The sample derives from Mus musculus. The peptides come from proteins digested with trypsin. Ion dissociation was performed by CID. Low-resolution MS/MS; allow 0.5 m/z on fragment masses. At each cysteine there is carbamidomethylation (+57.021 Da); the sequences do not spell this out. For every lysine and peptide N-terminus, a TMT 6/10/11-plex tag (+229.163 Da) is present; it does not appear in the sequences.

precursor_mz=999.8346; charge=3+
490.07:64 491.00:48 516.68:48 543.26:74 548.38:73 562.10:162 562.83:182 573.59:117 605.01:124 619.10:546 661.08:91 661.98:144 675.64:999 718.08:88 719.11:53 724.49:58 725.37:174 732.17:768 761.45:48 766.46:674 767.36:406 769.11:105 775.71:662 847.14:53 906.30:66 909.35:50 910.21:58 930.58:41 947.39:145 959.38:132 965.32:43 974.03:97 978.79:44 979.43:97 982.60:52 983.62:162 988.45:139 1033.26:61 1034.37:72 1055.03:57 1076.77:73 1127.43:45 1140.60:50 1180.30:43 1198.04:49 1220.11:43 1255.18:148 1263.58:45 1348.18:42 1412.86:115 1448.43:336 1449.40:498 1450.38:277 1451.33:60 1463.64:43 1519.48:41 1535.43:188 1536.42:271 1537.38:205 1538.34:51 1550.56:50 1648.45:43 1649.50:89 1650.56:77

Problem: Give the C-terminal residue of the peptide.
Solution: Residue: arginine (R).

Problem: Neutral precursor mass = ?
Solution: First m/z − 1.00728, then × 3: 2996.482 Da.

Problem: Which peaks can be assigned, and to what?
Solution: 490.07 is y3; 543.26 is b3; 562.10 is b8^2; 605.01 is y4; 619.10 is b9^2; 675.64 is b10^2; 724.49 is y11^2; 732.17 is b11^2; 766.46 is b12-H2O^2; 769.11 is b5; 775.71 is b12^2; 847.14 is y6; 906.30 is b6; 909.35 is b15^2; 974.03 is b16-H2O^2; 1033.26 is y7; 1180.30 is y8; 1448.43 is y11; 1535.43 is y12; 1648.45 is y13

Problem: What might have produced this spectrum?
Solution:
  SLLPEHGCLLLSPGNFWQNDWER: confident

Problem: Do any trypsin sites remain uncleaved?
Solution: No site was missed.

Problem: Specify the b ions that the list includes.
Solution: b3, b5, b6, b8, b9, b10, b11, b12 and b15.

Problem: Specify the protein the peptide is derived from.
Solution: Sterol regulatory element-binding protein cleavage-activating protein (Scap, Q6GQT6), residues 162 to 184.

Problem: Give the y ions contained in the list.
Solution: y3, y4, y6, y7, y8, y11, y12 and y13.